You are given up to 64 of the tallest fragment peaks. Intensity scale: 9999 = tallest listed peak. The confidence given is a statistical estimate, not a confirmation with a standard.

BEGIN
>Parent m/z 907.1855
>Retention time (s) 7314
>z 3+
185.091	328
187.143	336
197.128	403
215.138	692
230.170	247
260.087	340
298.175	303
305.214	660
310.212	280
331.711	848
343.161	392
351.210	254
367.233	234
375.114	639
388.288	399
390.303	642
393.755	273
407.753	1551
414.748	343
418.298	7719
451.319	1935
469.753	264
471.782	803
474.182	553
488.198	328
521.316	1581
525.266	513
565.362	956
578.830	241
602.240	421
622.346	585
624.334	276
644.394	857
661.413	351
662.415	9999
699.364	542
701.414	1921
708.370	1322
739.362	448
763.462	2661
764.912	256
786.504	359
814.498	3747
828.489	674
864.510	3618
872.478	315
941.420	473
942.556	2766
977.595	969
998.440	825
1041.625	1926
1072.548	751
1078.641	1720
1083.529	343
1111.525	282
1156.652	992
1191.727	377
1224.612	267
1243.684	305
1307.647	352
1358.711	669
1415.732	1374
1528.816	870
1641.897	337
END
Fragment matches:
| m/z | ion |
|---|---|
| 187.14 | IT-CO internal |
| 197.13 | IT-H2O internal |
| 215.14 | IT internal |
| 260.09 | SDG internal |
| 305.21 | cleaved tag |
| 331.71 | y3++ |
| 343.16 | QVD internal |
| 375.11 | DSDG internal |
| 390.30 | a1 |
| 418.30 | b1 |
| 451.32 | y1 |
| 525.27 | PEGIQ internal |
| 565.36 | y2 |
| 624.33 | PEGIQV internal |
| 644.39 | b3 |
| 662.42 | y3 |
| 701.41 | b4 |
| 763.46 | y4 |
| 786.50 | a5 |
| 814.50 | b5 |
| 864.51 | y5 |
| 942.56 | b6 |
| 977.60 | y6 |
| 1041.63 | b7 |
| 1078.64 | y7 |
| 1156.65 | b8 |
| 1191.73 | y8 |
| 1243.68 | b9 |
| 1358.71 | b10 |
| 1415.73 | b11 |
| 1528.82 | b12 |
| 1641.90 | b13 |
Proposed peptide: [+304.2071]-IPEGIQVDSDGLITITTPNK[+304.2071]
Probability correct: 0.99
Other candidates: nothing close
Matched intensity: 76% | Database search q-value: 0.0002 | Measured neutral mass: 2718.535 Da | Order not shown by the fragments: P2-E3

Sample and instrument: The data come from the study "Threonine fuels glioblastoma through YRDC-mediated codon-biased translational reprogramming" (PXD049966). Sample organism: Homo sapiens. Experimental condition: strain: GSC456; material: glioblastoma stem cells; health: glioblastoma; fraction: 04. Cleaved with trypsin. Instrument: Orbitrap Fusion Lumos; fragmentation: HCD.